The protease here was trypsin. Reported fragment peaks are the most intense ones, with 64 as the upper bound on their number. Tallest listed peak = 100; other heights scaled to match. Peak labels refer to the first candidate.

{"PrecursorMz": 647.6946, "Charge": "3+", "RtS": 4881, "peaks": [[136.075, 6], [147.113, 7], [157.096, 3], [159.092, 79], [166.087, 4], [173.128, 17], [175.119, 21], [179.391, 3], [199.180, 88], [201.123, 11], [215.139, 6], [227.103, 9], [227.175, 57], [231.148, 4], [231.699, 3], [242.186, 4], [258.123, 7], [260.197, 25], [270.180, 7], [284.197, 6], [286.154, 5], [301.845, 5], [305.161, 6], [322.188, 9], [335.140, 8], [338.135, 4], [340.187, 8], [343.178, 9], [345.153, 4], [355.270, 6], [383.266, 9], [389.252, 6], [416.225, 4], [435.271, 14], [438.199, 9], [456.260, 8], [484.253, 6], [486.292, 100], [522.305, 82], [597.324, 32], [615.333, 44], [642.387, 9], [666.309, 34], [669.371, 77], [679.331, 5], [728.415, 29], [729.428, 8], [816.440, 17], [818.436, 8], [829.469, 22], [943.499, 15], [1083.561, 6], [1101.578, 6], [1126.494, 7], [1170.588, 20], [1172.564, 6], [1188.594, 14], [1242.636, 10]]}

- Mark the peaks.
  147.113 [y1+], 260.197 [y2+], 486.292 [y4+], 615.333 [y5+], 728.415 [y6+], 829.469 [y7+], 943.499 [y8+], 1101.578 [y10+], 1188.594 [y11+], 227.175 [b2+], 597.324 [y5-H2O+], 1083.561 [y10-H2O+], 1170.588 [y11-H2O+], 1242.636 [y12-NH3+], 199.180 [a2+], 157.096 [GV internal], 215.139 [TI internal], 227.103 [EP internal], 258.123 [WA internal], 270.180 [LGV internal], 284.197 [LLG internal], 286.154 [VW internal], 340.187 [IEP internal], 343.178 [GVW internal], 345.153 [WAS internal], 383.266 [LLGV internal], 456.260 [LGVW internal], 159.092 [immonium W]

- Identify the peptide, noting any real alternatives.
  ILLGVWASGTNTIEPEIK, 0.99
Another precursor seems to contribute: KLFETEM(+15.99)DNFFSLFR (3+, m/z 647.31): 175.119 [y1+], 242.186 [b2+], 322.188 [y2+], 389.252 [b3+], 435.271 [y3+], 522.305 [y4+], 669.371 [y5+], 816.440 [y6+]